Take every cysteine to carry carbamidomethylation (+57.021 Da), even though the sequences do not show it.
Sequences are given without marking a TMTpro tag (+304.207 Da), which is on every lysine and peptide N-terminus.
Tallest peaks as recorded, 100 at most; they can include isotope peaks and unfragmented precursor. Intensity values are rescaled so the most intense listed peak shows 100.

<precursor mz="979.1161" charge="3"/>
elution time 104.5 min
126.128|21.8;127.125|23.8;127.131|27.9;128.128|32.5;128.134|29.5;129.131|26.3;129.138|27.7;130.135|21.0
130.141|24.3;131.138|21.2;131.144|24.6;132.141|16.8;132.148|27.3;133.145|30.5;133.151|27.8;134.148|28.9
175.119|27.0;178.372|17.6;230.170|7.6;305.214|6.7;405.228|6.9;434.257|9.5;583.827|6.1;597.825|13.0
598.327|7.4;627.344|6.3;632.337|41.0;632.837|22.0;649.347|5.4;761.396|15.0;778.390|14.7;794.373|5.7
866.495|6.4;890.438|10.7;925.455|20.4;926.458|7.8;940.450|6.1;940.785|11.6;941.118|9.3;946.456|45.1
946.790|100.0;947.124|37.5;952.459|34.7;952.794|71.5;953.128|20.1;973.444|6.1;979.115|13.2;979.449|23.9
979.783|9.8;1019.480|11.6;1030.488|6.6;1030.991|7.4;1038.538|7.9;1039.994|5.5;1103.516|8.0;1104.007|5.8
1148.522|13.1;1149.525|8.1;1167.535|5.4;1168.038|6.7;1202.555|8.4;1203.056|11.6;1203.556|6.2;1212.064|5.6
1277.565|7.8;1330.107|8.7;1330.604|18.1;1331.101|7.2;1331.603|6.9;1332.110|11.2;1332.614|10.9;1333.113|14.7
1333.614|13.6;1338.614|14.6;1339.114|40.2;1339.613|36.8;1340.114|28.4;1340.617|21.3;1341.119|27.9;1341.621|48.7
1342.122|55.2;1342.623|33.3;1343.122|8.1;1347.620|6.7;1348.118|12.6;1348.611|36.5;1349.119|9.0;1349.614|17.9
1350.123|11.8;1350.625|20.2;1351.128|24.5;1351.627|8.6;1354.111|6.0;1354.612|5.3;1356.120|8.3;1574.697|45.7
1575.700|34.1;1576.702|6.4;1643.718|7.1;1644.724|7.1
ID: ESQEFLRS(ph)PEAEEEEEQVMVR
Reliability: 99%
Precursor error: -0.5 ppm
Protein: Nestin (Nes, Q6P5H2)
Position in protein: 956-976
Stretches of unproven order: S2-Q3, P9-E10, E16-V18, M19-V20
Annotated peaks: 175.119 is y1; 405.228 is y3; 761.396 is y6; 890.438 is y7; 1019.480 is y8; 1148.522 is y9; 1277.565 is y10; 1348.611 is y11; 1574.697 is y13; 434.257 is b1; 649.347 is b3; 778.390 is b4; 925.455 is b5; 1038.538 is b6; 597.825 is b7++; 794.373 is b10++; 1330.604 is y11-H2O; 1643.718 is y14-H3PO4; 1030.488 is y17-H3PO4++; 1202.555 is y20-H3PO4++; 632.337 is b8-H3PO4++; 1103.516 is b16-H3PO4++; 1167.535 is b17-H3PO4++; 946.456 is precursor-H3PO4+++; 973.444 is precursor-NH3+++; 979.115 is precursor+++; 305.214 is intact tag; 126.128 is tag reporter; 127.125 is tag reporter; 127.131 is tag reporter; 128.128 is tag reporter; 128.134 is tag reporter; 129.131 is tag reporter; 129.138 is tag reporter; 130.135 is tag reporter; 130.141 is tag reporter; 131.138 is tag reporter; 131.144 is tag reporter; 132.141 is tag reporter; 132.148 is tag reporter; 133.145 is tag reporter; 133.151 is tag reporter; 134.148 is tag reporter; 598.327 is b7++ isotope; 632.837 is b8-H3PO4++ isotope; 926.458 is b5 isotope; 946.790 is precursor-H3PO4+++ isotope; 947.124 is precursor-H3PO4+++ 2nd isotope; 979.449 is precursor+++ isotope; 979.783 is precursor+++ 2nd isotope; 1030.991 is y17-H3PO4++ isotope; 1149.525 is y9 isotope; 1168.038 is b17-H3PO4++ isotope; 1203.056 is y20-H3PO4++ isotope; 1203.556 is y20-H3PO4++ 2nd isotope; 1331.603 is y11-H2O isotope; 1332.614 is y11-H2O 2nd isotope; 1333.614 is y11-H2O 3rd isotope; 1349.614 is y11 isotope; 1350.625 is y11 2nd isotope; 1351.627 is y11 3rd isotope; 1575.700 is y13 isotope; 1576.702 is y13 2nd isotope; 1644.724 is y14-H3PO4 isotope

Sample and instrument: Organism of origin: Mus musculus. Sample conditions: material: pancreas tissue; extract: phosphopeptide enrichment (Fe-NTA). Proteolytic enzyme: trypsin. Fragmentation by HCD; spectra measured on Orbitrap Fusion Lumos.